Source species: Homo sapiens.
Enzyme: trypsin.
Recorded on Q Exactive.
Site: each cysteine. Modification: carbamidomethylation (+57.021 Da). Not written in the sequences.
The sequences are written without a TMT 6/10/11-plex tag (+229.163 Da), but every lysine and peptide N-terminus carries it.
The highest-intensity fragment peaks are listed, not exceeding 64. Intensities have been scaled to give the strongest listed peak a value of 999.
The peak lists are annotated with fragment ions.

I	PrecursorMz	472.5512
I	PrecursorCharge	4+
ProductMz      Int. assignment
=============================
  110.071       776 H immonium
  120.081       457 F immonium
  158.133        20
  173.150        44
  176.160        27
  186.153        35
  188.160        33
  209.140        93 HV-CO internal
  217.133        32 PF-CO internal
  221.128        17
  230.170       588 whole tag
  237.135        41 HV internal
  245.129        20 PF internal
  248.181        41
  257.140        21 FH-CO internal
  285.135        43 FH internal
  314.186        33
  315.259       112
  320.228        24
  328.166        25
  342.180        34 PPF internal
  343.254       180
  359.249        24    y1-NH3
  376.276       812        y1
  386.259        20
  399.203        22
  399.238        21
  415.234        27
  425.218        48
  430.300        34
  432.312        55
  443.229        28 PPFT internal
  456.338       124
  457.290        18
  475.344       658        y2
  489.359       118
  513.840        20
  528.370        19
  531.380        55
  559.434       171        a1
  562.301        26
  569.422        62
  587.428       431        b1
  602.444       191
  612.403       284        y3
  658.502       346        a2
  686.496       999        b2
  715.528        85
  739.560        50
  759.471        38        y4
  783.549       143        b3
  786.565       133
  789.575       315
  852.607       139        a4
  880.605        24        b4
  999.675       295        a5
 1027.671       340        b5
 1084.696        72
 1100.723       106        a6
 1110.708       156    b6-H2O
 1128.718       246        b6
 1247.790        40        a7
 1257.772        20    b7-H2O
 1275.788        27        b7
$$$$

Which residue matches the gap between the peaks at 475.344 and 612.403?
The spacing comes out at 137.059. That corresponds to histidine (H), residue mass 137.059.

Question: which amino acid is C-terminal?
K (lysine).

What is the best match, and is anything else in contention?
KVPPFTFHVK
Estimated probability: 99%

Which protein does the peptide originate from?
Caveolae-associated protein 1 (CAVIN1, Q6NZI2), residues 317 to 326.

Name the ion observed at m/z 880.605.
m/z 880.605 is due to b4, that is, the first 4 residues (KVPP), charge 1+.